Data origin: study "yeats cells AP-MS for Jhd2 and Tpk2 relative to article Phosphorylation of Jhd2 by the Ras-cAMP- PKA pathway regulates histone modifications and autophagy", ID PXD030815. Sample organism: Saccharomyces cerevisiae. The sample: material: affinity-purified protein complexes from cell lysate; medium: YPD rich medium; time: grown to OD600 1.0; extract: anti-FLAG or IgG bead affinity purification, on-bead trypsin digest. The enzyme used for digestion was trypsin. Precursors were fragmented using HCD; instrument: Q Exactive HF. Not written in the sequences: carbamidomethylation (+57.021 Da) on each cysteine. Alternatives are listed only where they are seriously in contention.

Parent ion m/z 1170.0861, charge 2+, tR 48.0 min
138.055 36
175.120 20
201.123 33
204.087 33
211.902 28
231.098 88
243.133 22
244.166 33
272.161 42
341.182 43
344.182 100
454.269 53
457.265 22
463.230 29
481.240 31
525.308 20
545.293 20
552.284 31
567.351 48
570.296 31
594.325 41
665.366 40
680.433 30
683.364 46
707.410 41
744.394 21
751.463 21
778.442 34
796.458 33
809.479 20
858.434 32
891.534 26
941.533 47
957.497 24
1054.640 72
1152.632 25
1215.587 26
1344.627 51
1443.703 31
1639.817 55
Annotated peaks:
m/z 231.098: b2
m/z 244.166: y2
m/z 344.182: b3
m/z 457.265: b4
m/z 545.293: y5
m/z 744.394: y7
m/z 858.434: y8
m/z 957.497: y9
m/z 1215.587: y11
m/z 1344.627: y12
m/z 1443.703: y13
m/z 1639.817: y15
Best match: TEIIENPVVEEEVNAQTEAPK - 99%
Elemental formula: C100H163N25O39
Theoretical neutral mass: 2338.1540 Da
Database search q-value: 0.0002
Source protein: Homoaconitase, mitochondrial (LYS4, P49367)
Location: 479-499
Taxon: Saccharomyces cerevisiae